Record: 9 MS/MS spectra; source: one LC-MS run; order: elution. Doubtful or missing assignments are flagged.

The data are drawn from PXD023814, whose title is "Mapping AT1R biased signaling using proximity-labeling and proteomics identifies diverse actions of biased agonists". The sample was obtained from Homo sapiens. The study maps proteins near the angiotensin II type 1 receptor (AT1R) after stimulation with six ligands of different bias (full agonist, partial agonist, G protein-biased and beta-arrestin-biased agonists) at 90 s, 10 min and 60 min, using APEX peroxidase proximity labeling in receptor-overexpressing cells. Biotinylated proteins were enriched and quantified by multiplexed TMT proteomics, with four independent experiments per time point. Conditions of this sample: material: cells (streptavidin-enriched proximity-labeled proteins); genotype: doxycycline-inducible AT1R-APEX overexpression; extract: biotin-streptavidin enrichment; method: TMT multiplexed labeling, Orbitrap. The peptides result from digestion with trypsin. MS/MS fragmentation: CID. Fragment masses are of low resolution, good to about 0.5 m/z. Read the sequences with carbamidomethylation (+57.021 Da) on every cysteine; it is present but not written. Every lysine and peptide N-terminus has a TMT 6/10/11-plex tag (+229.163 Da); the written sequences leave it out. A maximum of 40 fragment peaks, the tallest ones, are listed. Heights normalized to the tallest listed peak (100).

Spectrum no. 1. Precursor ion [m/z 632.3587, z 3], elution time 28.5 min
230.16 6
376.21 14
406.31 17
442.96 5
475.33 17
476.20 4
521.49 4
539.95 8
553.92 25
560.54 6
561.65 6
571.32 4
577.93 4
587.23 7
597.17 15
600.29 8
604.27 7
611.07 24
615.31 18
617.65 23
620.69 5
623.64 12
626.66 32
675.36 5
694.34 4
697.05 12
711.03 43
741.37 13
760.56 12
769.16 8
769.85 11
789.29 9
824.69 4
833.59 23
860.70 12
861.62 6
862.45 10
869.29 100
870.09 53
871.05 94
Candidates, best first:
- GQNVLLTENAEVK plus a sodium ion in place of a proton (+21.982 Da), site not determined 0.90
Measured neutral mass: 1894.054 Da
Identified fragments:
mz,ion
376.21,y1
475.33,y2
476.20,y2 13C
521.49,y7 2+
553.92,b8 2+
577.93,y8 2+
587.23,y3-NH3
600.29,a4
604.27,y3
611.07,b9 2+
626.66,prec-H2O 3+
675.36,y4
711.03,b11 2+
741.37,b5
760.56,b12 2+
789.29,y5

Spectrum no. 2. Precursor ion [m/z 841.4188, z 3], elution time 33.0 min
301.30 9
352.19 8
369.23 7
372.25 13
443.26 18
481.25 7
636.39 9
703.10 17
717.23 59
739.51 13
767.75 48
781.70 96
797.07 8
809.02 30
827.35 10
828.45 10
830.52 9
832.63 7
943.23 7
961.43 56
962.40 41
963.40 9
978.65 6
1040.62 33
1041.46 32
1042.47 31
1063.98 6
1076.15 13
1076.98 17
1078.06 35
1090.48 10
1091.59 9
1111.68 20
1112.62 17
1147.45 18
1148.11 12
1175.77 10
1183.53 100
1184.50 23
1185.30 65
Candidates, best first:
- AAAPQAWAGPMEEPPQAQAPPR plus a sodium ion in place of a proton (+21.982 Da), site not determined 0.40
Measured neutral mass: 2521.235 Da
Identified fragments:
mz,ion
301.30,b1
352.19,y3-NH3
369.23,y3
372.25,b2
443.26,b3
481.25,y9 2+
739.51,b6
767.75,y7
781.70,b13 2+
961.43,y9
962.40,y9 13C
1040.62,y19 2+
1076.15,y20 2+
1111.68,y21 2+

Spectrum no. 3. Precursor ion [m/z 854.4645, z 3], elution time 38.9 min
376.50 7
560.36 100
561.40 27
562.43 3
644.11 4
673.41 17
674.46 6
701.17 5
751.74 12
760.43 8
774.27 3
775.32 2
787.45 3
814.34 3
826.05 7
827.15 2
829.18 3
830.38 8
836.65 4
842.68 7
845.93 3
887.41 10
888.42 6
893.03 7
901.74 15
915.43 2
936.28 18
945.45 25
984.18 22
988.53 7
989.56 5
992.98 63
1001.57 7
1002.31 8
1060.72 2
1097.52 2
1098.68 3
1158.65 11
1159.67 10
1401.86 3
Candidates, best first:
- ATDGVTLTGINQTGDQSLPSK 0.90
PTMs: only the fixed ones
Monoisotopic mass: 2560.3750 Da
Precursor error: -1.3 ppm
Bond coverage: 8 of 20
Measured neutral mass: 2560.372 Da
Identified fragments:
mz,ion
560.36,y3
561.40,y3 13C
673.41,y4
674.46,y4 13C
751.74,b13 2+
760.43,y5
774.27,b6
787.45,y13 2+
887.41,b7
901.74,b16 2+
945.45,y16 2+ or b17 2+
988.53,b8
989.56,b8 13C
992.98,b18-H2O 2+
1001.57,b18 2+
1158.65,b10
1159.67,b10 13C

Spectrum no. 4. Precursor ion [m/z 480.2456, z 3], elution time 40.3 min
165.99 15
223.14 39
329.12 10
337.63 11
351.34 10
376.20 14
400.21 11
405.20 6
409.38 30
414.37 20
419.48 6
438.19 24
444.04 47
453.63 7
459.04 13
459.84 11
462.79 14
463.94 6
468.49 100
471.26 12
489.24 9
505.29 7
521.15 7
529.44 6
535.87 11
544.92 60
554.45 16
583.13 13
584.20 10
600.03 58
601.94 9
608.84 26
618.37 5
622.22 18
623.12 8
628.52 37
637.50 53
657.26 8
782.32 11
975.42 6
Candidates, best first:
- LADQCTGLQGF 0.90
PTMs: only the fixed ones
Monoisotopic mass: 1437.7125 Da
Precursor error: +1.7 ppm
Bond coverage: 9 of 10
Measured neutral mass: 1437.715 Da
Identified fragments:
mz,ion
165.99,y1
223.14,y2
329.12,b4 2+
351.34,y3
400.21,b5-H2O 2+
409.38,b5 2+
414.37,b2
521.15,y5
529.44,b3
535.87,b8-H2O 2+
544.92,b8 2+
600.03,b9-H2O 2+
608.84,b9 2+
622.22,y6
623.12,y6 13C
628.52,b10-H2O 2+
637.50,b10 2+
657.26,b4
782.32,y7
975.42,b7

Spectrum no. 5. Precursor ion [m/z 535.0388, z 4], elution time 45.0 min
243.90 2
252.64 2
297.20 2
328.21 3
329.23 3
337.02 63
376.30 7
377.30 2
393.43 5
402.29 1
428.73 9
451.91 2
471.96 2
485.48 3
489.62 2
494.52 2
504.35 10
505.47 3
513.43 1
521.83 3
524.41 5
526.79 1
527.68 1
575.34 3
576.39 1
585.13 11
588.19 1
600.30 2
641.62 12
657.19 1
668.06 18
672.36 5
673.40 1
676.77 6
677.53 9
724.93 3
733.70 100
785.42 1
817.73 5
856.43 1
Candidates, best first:
- LEQGQAIDDLMPAQK and a sodium ion in place of a proton (+21.982 Da), position not fixed by the fragments 0.90
Measured neutral mass: 2136.126 Da
Identified fragments:
mz,ion
337.02,y4 2+
376.30,y1
377.30,y1 13C
428.73,b6 2+
485.48,b7 2+
504.35,y2
505.47,y2 13C
575.34,y3
576.39,y3 13C
585.13,y8 2+
600.30,b3
641.62,y9 2+
668.06,b10 2+ or y10-H2O 2+
672.36,y4
673.40,y4 13C
676.77,y10 2+
733.70,b11 2+

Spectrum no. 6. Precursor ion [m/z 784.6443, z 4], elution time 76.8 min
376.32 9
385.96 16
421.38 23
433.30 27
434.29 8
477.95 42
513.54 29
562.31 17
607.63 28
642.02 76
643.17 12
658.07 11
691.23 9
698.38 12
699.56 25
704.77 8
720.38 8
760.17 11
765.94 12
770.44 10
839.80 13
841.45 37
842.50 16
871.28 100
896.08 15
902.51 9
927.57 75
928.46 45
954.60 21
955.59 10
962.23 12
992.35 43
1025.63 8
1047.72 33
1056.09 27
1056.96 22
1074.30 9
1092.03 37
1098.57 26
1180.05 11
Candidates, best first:
- VEQIAAIAQELN[Deamidated]ELDYYDSHNVNTR 0.25
- VEQIAAIAQELNELDYYDSHN[Deamidated]VNTR 0.25
- VEQIAAIAQELNELDYYDSHNVNTR isolated at M+1 0.20
- VEQIAAIAQELNELDYYDSHNVN[Deamidated]TR 0.15
Measured neutral mass: 3134.548 Da
Identified fragments (top candidate):
mz,ion
385.96,b5 2+
477.95,b7 2+
513.54,b8 2+
642.02,b10 2+
699.56,b4
704.77,y17 3+
765.94,y19 3+
770.44,b5
841.45,b6
842.50,b6 13C
871.28,y14 2+
927.57,y15 2+
954.60,b7
955.59,b7 13C
992.35,y16 2+
1025.63,b8
1056.09,y17 2+

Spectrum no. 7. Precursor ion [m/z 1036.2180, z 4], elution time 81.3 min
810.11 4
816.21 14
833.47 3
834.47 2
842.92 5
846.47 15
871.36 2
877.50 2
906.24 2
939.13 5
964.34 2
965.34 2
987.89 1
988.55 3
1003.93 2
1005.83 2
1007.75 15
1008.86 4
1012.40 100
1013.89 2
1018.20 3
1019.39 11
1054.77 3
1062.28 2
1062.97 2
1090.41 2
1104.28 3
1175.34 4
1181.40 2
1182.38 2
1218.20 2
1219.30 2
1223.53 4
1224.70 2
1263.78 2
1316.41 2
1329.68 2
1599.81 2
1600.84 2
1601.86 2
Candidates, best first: no confident match
Measured neutral mass: 4140.843 Da

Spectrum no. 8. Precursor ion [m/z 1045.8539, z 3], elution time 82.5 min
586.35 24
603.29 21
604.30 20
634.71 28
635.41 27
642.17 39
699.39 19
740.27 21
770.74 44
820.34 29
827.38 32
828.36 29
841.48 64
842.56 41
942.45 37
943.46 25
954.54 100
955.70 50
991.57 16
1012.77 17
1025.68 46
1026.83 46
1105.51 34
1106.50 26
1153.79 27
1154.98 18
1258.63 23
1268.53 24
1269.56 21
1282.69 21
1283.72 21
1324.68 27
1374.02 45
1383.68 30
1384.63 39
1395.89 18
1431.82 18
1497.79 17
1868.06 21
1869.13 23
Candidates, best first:
- VEQIAAIAQELN[Deamidated]ELDYYDSHNVNTR 0.65
- VEQIAAIAQ[Deamidated]ELNELDYYDSHNVNTR 0.10
Measured neutral mass: 3134.540 Da
Identified fragments (top candidate):
mz,ion
586.35,b3
603.29,y5
634.71,y10 2+
699.39,b4
820.34,b13 2+
827.38,y7
841.48,b6
842.56,b6 13C
942.45,y8
943.46,y8 13C
954.54,b7
955.70,b7 13C
1025.68,b8
1105.51,y9
1106.50,y9 13C
1153.79,b9
1154.98,b9 13C
1268.53,y10
1269.56,y10 13C
1282.69,b10
1283.72,b10 13C
1374.02,b22 2+
1383.68,y11
1395.89,b11
1868.06,b15
1869.13,b15 13C

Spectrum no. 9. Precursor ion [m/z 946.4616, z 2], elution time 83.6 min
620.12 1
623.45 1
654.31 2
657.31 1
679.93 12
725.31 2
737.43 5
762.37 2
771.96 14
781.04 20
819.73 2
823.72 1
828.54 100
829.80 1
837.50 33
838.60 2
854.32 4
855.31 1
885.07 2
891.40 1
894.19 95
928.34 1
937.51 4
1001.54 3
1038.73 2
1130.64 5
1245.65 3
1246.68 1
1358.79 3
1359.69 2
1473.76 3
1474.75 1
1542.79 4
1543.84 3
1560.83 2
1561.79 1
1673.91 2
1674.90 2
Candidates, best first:
- GFGYAEFEDLDSLLS 0.90
PTMs: only the fixed ones
Monoisotopic mass: 1890.9090 Da
Precursor error: -0.2 ppm
Bond coverage: 8 of 14
Measured neutral mass: 1890.909 Da
Identified fragments:
mz,ion
854.32,b6
855.31,b6 13C
937.51,prec-H2O 2+
1001.54,b7
1130.64,b8
1245.65,b9
1246.68,b9 13C
1358.79,b10
1359.69,b10 13C
1473.76,b11
1474.75,b11 13C
1542.79,b12-H2O
1543.84,b12-H2O 13C
1560.83,b12
1561.79,b12 13C
1673.91,b13
1674.90,b13 13C